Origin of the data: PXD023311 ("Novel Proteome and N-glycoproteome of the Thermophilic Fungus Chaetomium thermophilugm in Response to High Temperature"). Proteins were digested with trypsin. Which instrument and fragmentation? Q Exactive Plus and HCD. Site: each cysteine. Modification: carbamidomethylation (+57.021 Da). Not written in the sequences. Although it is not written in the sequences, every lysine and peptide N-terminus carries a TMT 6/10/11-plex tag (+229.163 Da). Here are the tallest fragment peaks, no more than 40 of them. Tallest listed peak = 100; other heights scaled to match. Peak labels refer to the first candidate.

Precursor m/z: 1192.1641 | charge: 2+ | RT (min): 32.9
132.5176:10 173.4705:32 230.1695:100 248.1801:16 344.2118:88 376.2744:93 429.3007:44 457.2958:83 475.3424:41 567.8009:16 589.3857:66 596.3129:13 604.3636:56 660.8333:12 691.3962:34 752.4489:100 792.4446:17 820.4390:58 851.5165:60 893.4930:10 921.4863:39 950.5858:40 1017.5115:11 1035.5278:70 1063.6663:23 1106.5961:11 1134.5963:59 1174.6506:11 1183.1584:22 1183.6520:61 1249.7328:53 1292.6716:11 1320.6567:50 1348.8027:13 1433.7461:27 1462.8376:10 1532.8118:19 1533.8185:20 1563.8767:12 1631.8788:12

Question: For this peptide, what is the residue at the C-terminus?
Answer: Lysine, symbol K.

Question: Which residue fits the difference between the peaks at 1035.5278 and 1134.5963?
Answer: Gap 99.0685: valine (V), residue mass 99.0684.

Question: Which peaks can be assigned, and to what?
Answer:
m/z 376.2744: y1 +K
m/z 475.3424: y2 +V
m/z 589.3857: y3 +N
m/z 752.4489: y4 +Y
m/z 851.5165: y5 +V
m/z 950.5858: y6 +V
m/z 1063.6663: y7 +I
m/z 1249.7328: y9 +GE
m/z 1348.8027: y10 +V
m/z 1462.8376: y11 +N
m/z 1563.8767: y12 +T
m/z 344.2118: b1 +N
m/z 457.2958: b2 +I
m/z 604.3636: b3 +F
m/z 691.3962: b4 +S
m/z 820.4390: b5 +E
m/z 921.4863: b6 +T
m/z 1035.5278: b7 +N
m/z 1134.5963: b8 +V
m/z 1320.6567: b10 +GE
m/z 1433.7461: b11 +I
m/z 1532.8118: b12 +V
m/z 1631.8788: b13 +V
m/z 1017.5115: b7-18
m/z 429.3007: a2
m/z 792.4446: a5
m/z 893.4930: a6
m/z 1106.5961: a8
m/z 1292.6716: a10
m/z 1183.1584: prec-18(2+)
m/z 1183.6520: prec-17(2+)
m/z 230.1695: tag ion
m/z 1533.8185: b12 13C

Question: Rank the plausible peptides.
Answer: NIFSETNVGEIVVYNVK
Confidence: 0.99

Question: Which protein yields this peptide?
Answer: Signal peptidase complex catalytic subunit SEC11 (CTHT_0035830, G0S718, Chaetomium thermophilum), residues 66 to 82.